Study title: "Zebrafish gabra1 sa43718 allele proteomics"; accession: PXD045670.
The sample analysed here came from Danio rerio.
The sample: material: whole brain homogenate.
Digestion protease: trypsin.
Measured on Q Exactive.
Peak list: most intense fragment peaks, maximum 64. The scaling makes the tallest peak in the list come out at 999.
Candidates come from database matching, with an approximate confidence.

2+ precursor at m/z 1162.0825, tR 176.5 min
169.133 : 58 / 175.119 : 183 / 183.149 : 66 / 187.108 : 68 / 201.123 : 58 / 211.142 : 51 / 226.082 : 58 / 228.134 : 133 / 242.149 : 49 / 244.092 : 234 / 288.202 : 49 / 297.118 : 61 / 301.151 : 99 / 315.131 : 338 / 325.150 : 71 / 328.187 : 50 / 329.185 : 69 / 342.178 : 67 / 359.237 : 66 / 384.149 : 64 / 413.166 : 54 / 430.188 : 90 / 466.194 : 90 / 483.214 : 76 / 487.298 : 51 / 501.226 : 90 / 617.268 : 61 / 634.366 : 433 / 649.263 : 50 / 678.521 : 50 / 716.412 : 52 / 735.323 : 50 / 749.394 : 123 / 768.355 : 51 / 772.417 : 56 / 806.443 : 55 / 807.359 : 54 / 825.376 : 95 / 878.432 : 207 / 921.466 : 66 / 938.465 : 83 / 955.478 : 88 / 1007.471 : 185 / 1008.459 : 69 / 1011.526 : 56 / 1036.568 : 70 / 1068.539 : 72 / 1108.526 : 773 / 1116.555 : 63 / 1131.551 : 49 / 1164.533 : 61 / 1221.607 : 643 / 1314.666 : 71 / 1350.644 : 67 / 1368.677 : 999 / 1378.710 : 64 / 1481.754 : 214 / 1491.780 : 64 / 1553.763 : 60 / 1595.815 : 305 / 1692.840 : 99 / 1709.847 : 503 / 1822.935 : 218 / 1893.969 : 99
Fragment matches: y(1) = 175.119; b(2) = 187.108; int. NE-H2O = 226.082; int. LN = 228.134; int. NE = 244.092; y(2) = 288.202; int. NEA-H2O = 297.118; b(3) = 301.151; int. NEA = 315.131; int. LNN = 342.178; y(3) = 359.237; b(4)-NH3 = 413.166; b(4) = 430.188; b(5)-H2O = 483.214; y(4) = 487.298; b(5) = 501.226; y(5) = 634.366; y(6) = 749.394; b(8)-NH3 = 825.376; y(7) = 878.432; b(9)-NH3 = 938.465; b(9) = 955.478; y(8) = 1007.471; y(9) = 1108.526; y(10) = 1221.607; y(11) = 1368.677; y(12) = 1481.754; y(13) = 1595.815; y(14) = 1709.847; y(15) = 1822.935; y(16) = 1893.969
Assignment: SVNEALNNLFITEEDFQALR, 0.99
Calculated mass: 2322.1492 Da
Precursor error: +0.5 ppm
Intensity explained: 77%
Source protein: Clathrin heavy chain (cltcb, A0A8M2B3R2)
Residues: 1462-1481
Taxon: Danio rerio